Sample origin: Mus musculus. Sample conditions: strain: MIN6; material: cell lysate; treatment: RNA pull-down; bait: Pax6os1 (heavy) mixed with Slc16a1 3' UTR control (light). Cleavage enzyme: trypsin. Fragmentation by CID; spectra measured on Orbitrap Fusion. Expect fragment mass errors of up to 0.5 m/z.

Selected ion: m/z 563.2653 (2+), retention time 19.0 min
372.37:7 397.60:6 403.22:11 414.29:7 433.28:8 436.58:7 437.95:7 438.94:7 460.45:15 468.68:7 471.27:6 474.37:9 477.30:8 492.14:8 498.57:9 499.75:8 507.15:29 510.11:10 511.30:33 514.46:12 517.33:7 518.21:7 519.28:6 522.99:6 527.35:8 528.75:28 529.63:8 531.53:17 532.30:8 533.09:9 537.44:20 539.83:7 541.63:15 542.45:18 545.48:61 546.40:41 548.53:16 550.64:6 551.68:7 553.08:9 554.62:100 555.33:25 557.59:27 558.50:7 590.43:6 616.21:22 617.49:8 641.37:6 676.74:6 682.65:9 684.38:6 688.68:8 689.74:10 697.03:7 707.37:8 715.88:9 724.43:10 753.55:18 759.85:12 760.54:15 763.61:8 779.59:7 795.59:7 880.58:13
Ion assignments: 403.22 is y(3); 474.37 is y(4); 545.48 is y(5); 616.21 is y(6); 510.11 is b(5); 492.14 is b(5)-H2O; 554.62 is precursor-H2O++
Peptide: TSSSFAAAM[Oxidation]AR[Label:13C(6)15N(4)]
Estimated probability: 0.99
Other candidates: -
Mods: oxidation on M9 and a heavy SILAC label on R11
Molecular formula: C39[13C]6H74N10[15N]4O17S
Theoretical neutral mass: 1124.5160 Da
Cleavages seen: 4 of 10
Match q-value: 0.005
Taxon: Mus musculus
Measured neutral mass: 1124.516 Da
Order not shown by the fragments: T1-F5, M9-R11